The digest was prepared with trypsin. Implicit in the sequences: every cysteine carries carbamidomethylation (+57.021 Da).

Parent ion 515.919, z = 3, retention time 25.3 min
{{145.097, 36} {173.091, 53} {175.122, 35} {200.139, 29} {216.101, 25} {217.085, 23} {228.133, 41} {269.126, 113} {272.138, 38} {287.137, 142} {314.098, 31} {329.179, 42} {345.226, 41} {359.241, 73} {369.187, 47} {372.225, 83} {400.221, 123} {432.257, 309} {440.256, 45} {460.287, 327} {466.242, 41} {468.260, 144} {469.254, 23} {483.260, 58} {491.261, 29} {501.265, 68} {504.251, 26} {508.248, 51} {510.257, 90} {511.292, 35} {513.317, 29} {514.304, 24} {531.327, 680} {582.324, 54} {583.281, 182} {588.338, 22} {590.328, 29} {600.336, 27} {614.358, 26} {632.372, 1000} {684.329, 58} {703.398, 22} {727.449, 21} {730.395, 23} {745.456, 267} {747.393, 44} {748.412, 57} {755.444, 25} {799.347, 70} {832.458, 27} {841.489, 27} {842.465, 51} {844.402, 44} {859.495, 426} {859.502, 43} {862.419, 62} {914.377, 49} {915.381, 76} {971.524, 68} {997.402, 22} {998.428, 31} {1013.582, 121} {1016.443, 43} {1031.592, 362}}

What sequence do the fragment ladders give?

The precursor at m/z 515.919 with charge 3+ has a neutral mass of 1544.735 Da.

In the y series, reading runs from the C-terminus and begins at water plus a proton (19.018):
y1 175.122: +156.104 = R
y3 359.241: +184.119 = a gap, perhaps A + L/I
y4 460.287: +101.046 = T
y5 531.327: +71.040 = A
y6 632.372: +101.045 = T
y7 747.393: +115.021 = D
y8 862.419: +115.026 = D
From the final y ion to the full peptide (MH+): 683.32 = an open gap

The b ladder begins at 1.007 (a proton) and is read from the N-terminus:
b2 272.138: +271.131 = a gap, perhaps D + R
b3 369.187: +97.049 = P
b4 468.260: +99.073 = V
b5 583.281: +115.021 = D
b6 684.329: +101.048 = T
b7 799.347: +115.018 = D
b8 914.377: +115.030 = D

What the steps support is {271.131}PVDTDDTAT{184.119}R; they leave the rest open.

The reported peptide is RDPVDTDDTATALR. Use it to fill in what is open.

RD weighs 271.128, for the gap of 271.131.
AL weighs 184.121, for the gap of 184.119.
The whole peptide comes to 1544.743 Da, against 1544.735 measured.

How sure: 0.99
Ion assignments: [(145.097, "internal TA-28"), (173.091, "internal TA"), (175.122, "y1"), (217.085, "internal DT"), (272.138, "b2"), (359.241, "y3"), (369.187, "b3"), (440.256, "a4"), (460.287, "y4"), (468.260, "b4"), (510.257, "precursor-17^3"), (513.317, "y5-18"), (514.304, "y5-17"), (531.327, "y5"), (583.281, "b5"), (614.358, "y6-18"), (632.372, "y6"), (684.329, "b6"), (730.395, "y7-17"), (747.393, "y7"), (799.347, "b7"), (844.402, "y8-18"), (862.419, "y8"), (914.377, "b8"), (997.402, "b9-18"), (998.428, "b9-17")]